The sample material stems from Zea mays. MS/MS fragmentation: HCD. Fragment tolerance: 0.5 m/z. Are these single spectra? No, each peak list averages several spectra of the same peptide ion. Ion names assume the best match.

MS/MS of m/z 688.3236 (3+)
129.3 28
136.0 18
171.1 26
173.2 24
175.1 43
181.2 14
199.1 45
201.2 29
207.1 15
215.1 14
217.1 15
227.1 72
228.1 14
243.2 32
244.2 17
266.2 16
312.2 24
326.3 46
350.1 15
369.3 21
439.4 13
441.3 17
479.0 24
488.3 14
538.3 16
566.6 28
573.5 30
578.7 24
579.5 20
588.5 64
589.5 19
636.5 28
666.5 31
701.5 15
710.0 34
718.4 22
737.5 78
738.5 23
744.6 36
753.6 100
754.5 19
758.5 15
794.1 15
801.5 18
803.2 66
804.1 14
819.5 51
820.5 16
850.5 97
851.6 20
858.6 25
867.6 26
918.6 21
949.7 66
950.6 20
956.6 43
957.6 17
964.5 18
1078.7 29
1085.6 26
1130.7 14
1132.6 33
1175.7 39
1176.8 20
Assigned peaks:
- y13(2+), 753.6
- y14(2+), 803.2
- y7, 819.5
- b2-H2O, 199.1
- y8, 956.6
- y1, 175.1
- y12(2+), 710.0
- y11(2+), 636.5
- y15(2+), 867.6
- y9, 1085.6
- y15-H2O(2+), 858.6
- y10(2+) or y15(3+), 578.7
- b3-H2O, 312.2
- y8(2+), 479.0
- y6, 718.4
- y7-H2O, 801.5
- b4-H2O, 441.3
- y8 isotope, 957.6
- y7 isotope, 820.5
- b2, 217.1
- y14-H2O(2+), 794.1
- y4, 488.3
Match: ESLEVSFDAEHTETALER
Confidence in the match: 0.99
Calculated monoisotopic mass: 2061.9491 Da | Explained intensity: 37% | Bonds covered: 12 of 17